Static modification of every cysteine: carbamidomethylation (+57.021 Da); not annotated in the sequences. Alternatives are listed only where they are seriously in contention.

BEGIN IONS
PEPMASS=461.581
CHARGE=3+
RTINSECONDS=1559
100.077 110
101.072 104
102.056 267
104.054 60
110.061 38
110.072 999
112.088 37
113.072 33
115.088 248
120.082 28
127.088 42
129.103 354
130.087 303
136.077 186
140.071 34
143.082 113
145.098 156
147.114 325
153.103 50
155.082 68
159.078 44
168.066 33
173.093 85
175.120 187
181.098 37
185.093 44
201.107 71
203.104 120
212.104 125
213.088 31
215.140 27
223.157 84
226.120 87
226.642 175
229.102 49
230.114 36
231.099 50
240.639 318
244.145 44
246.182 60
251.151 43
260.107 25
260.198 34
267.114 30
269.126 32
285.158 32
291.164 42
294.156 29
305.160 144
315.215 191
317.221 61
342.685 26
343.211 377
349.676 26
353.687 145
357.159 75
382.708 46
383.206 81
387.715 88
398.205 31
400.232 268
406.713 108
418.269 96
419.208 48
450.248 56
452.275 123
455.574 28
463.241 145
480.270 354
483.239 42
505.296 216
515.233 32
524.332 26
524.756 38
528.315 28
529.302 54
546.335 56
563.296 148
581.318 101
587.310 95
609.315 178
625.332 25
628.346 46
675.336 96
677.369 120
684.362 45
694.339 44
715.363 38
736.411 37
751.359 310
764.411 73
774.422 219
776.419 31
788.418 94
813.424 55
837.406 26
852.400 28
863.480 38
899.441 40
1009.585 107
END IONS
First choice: RSVHEPMQTGLK, secure, 99%
PTMs: none | Theoretical neutral mass: 1381.7136 Da | Share of listed intensity explained: 56% | Bonds covered: 10 of 11
Peak assignments: imm. H at 110.072 | b3 at 343.211 | b4 at 480.270 | y1-H2O at 129.103 | y1 at 147.114 | b4^2+ at 240.639 | y1-NH3 at 130.087 | imm. E at 102.056 | y7 at 774.422 | a3 at 315.215 | b5 at 609.315 | b6^2+ at 353.687 | b4-NH3 at 463.241 | b5^2+ at 305.160 | int(QT-H2O) at 212.104 | a4 at 452.275 | y6 at 677.369 | imm. Q at 101.072 | a5 at 581.318 | y4 at 418.269 | y7^2+ at 387.715 | int(PMQ) at 357.159 | int(PM-CO) at 201.107 | y3 at 317.221 | imm. M at 104.054 | y5-NH3 at 529.302 | int(PM) at 229.102 | b7^2+ at 419.208 | int(TG) at 159.078 | b2 at 244.145 | b8^2+ at 483.239 | b9-H2O^2+ at 524.756 | imm. R-NH3 at 112.088 | int(QT) at 230.114 | y2 at 260.198 | int(PMQTG) at 515.233 | y5-H2O at 528.315 | precursor-H2O^3+ at 455.574 | b7 at 837.406 | int(MQ) at 260.107

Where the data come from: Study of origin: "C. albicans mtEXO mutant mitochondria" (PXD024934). The sample originates from Candida albicans. Proteins were subjected to digestion with trypsin. How were the spectra acquired? On LTQ Orbitrap Elite, using HCD.